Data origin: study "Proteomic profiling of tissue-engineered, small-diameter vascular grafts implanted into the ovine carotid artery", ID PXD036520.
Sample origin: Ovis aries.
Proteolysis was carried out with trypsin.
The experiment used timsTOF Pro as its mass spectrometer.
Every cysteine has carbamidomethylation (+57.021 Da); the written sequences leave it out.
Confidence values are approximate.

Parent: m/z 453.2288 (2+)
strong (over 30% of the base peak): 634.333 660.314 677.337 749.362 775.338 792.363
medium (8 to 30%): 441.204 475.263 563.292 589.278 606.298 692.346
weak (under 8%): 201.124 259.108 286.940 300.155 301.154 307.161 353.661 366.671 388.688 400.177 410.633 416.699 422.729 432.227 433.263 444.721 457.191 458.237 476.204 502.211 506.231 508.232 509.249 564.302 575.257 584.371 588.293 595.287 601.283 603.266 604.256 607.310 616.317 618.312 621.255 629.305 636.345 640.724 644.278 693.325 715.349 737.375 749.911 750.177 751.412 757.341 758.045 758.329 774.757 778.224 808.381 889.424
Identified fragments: none
Leading candidate: none found